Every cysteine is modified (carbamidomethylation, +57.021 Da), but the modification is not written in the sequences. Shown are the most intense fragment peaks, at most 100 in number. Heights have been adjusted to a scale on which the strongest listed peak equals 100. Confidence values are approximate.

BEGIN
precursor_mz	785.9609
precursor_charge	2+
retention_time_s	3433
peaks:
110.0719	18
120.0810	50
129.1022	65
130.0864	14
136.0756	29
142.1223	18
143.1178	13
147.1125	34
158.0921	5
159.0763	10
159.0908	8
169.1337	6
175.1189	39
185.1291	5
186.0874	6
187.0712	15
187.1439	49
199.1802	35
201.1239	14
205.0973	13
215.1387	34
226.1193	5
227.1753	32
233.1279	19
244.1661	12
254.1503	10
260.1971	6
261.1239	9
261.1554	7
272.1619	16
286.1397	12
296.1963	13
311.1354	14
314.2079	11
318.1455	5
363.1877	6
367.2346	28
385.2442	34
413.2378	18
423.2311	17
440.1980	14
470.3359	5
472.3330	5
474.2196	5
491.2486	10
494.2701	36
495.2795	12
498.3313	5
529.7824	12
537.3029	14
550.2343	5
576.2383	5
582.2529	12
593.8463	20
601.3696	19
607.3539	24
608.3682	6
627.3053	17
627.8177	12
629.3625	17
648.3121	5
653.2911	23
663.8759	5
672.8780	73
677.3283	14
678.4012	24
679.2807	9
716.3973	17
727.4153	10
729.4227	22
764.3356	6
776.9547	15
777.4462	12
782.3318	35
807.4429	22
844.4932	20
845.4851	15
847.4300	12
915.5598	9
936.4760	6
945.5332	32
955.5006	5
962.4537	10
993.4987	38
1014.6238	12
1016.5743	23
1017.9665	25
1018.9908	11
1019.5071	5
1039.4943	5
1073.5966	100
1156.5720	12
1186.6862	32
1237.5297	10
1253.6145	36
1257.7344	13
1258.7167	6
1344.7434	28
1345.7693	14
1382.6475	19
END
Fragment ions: y1 175.12 | y4 472.33 | y5 601.37 | y6 716.40 | y7 844.49 | y8 945.53 | y9 1016.57 | y10 1073.60 | y10++ 537.30 | y11 1186.69 | y11++ 593.85 | y12 1257.73 | y12++ 629.36 | y13 1344.74 | y13++ 672.88 | y14++ 729.42 | b2 227.18 | b3 314.21 | b4 385.24 | b5 498.33 | y1-NH3 158.09 | y13-H2O++ 663.88 | b3-H2O 296.20 | b4-H2O 367.23 | b7-H2O 608.37 | a2 199.18 | a5 470.34 | parent-H2O++ 776.95 | parent-NH3++ 777.45 | int(LSA-H2O) 254.15 | int(LSA) 272.16 | int(TKDE) 474.22
Potential peptides:
1) ILSALGATKDEALLR - 0.99
Chemical formula: C69H123N19O22 | Theoretical neutral mass: 1569.9090 Da

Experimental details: Taxonomy: Nasonia vitripennis. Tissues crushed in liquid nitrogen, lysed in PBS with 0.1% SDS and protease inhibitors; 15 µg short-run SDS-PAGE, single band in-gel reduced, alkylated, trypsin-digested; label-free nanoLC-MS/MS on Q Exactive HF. Digestion: trypsin. Measured on Q Exactive HF.